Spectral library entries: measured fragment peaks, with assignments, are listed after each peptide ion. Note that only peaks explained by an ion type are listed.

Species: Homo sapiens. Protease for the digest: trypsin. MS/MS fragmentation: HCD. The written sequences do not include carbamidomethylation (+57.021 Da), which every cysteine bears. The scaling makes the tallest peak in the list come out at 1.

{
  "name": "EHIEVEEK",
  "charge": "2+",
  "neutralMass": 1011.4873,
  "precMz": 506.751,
  "peaks": [[110.071,0.123,"Imm-H"],[129.103,0.225,"y1-H2O"],[130.086,0.071,"y1-NH3"],[147.113,0.304,"y1"],[239.115,0.080,"a2"],[243.133,0.069,"internal-IE"],[249.098,1.000,"b2-H2O"],[258.144,0.159,"y2-H2O"],[267.109,0.739,"b2"],[276.155,0.386,"y2"],[362.183,0.169,"b3-H2O"],[380.195,0.167,"b3"],[387.187,0.139,"y3-H2O"],[405.196,0.105,"y3"],[442.230,0.313,"y7++"],[491.224,0.395,"b4-H2O"],[497.745,0.475,"precursor-H2O++"],[504.267,0.323,"y4"],[633.308,0.513,"y5"],[746.392,0.887,"y6"]]
}
Certainty: confident, 99%

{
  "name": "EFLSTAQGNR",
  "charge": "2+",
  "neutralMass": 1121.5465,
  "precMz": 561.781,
  "peaks": [[101.071,0.050,"Imm-Q"],[102.055,0.073,"a1"],[120.081,0.241,"Imm-F"],[158.093,0.037,"y1-NH3"],[175.119,0.238,"y1"],[201.124,0.048,"internal-LS"],[249.124,0.404,"a2"],[257.125,0.035,"internal-AQG"],[259.108,0.125,"b2-H2O"],[277.118,0.340,"b2"],[314.662,0.038,"y6-H2O++"],[346.184,0.185,"y3"],[372.192,0.126,"b3-H2O"],[390.203,0.045,"b3"],[459.224,0.057,"b4-H2O"],[474.243,0.187,"y4"],[545.280,0.377,"y5"],[646.328,0.436,"y6"],[715.349,0.058,"y7-H2O"],[733.360,1.000,"y7"],[846.444,0.500,"y8"]]
}
Certainty: confident, 99%

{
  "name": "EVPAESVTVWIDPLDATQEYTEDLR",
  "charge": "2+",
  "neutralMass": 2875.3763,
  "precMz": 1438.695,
  "peaks": [[141.102,0.053,"internal-PA-CO"],[169.097,0.182,"internal-PA"],[175.118,0.221,"y1"],[201.123,0.057,"a2"],[288.202,0.513,"y2"],[298.139,1.000,"internal-PAE"],[369.212,0.111,"a4"],[385.171,0.290,"internal-PAES"],[397.207,0.110,"b4"],[403.229,0.193,"y3"],[484.239,0.215,"internal-PAESV"],[498.255,0.112,"a5"],[508.236,0.108,"b5-H2O"],[526.251,0.177,"b5"],[585.286,0.169,"a6"],[595.270,0.146,"b6-H2O"],[613.281,0.157,"b6"],[633.317,0.150,"y5"],[684.359,0.258,"a7"],[694.339,0.199,"b7-H2O"],[712.351,0.232,"b7"],[795.387,0.366,"b8-H2O"],[813.398,0.356,"b8"],[894.454,0.562,"b9-H2O"],[912.462,0.333,"b9"],[925.417,0.146,"y7"],[1053.484,0.102,"y8"],[1080.534,0.094,"b10-H2O"],[1098.544,0.375,"b10"],[1154.525,0.116,"y9"],[1211.621,0.151,"b11"],[1225.564,0.230,"y10"],[1324.631,0.122,"y23++"],[1340.589,0.119,"y11"],[1550.730,0.898,"y13"],[1665.756,0.722,"y14"],[1778.831,0.365,"y15"],[1964.917,0.614,"y16"]]
}
Certainty: confident, 99%

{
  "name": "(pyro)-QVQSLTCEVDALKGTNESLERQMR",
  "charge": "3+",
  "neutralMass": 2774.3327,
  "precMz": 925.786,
  "peaks": [[101.071,0.154,"Imm-Q"],[175.119,0.105,"y1"],[183.113,0.118,"a2"],[185.127,0.114,"internal-AL"],[198.087,0.111,"internal-QS-H2O"],[201.123,0.102,"internal-SL"],[211.108,0.112,"b2"],[216.098,0.123,"internal-QS"],[339.166,0.445,"b3"],[398.204,0.089,"a4"],[408.187,0.670,"b4-H2O"],[426.198,0.329,"b4"],[521.271,0.236,"b5-H2O"],[640.330,0.197,"b6"],[660.820,0.190,"y11++"],[724.866,0.146,"y12++"],[781.411,0.097,"y13++"],[813.066,0.093,"y21+++"],[816.927,0.497,"y14++"],[874.441,0.269,"y15++"],[920.116,0.157,"precursor-NH3+++"],[923.976,0.234,"y16++"],[1068.512,0.622,"y18++"],[1110.528,0.121,"y19-NH3++"],[1119.037,1.000,"y19++"],[1175.588,0.238,"y20++"],[1219.103,0.281,"y21++"]]
}
Certainty: confident, 99%